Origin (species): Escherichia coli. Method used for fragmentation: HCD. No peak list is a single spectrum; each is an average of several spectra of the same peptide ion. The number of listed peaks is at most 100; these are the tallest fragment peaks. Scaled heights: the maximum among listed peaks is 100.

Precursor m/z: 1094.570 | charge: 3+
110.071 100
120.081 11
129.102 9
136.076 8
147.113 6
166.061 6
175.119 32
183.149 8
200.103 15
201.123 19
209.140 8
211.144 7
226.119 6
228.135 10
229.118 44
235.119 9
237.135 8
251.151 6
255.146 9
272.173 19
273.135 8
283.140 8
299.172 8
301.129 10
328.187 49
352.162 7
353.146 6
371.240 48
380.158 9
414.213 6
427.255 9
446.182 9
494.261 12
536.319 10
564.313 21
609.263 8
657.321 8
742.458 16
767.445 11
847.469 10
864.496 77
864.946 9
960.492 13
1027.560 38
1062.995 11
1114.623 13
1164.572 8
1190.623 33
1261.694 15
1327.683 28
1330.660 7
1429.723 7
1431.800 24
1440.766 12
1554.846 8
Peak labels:
110.071 imm. H
136.076 imm. Y
175.119 y1
183.149 PI-CO internal
201.123 a2
209.140 VH-CO internal
211.144 PI internal
226.119 PGA internal
229.118 b2
235.119 HP internal
237.135 VH internal
251.151 LH internal
255.146 y2-NH3
272.173 y2
273.135 HY-CO internal
283.140 PGAG internal
301.129 HY internal
328.187 b3
371.240 y3
414.213 LHY internal
427.255 b4
494.261 PPIAD internal
536.319 a5
564.313 b5
767.445 y7
847.469 y8-NH3
864.496 y8
960.492 b10
1027.560 y9
1190.623 y10
1327.683 y11
1429.723 b15
1440.766 y12
Match: DLVVHPGAGNPDGTVLN[Deamidated]ALLHYYPPIADVPR
Probability correct: 0.98
Mods: deamidation on N17 | Elemental formula: C150H229N39O44 | Calculated mass: 3280.6881 Da | Share of listed intensity explained: 76% | Residues whose order the peaks leave open: D1-L2, P6-N10, P11-V15, L16-L19, P25-D28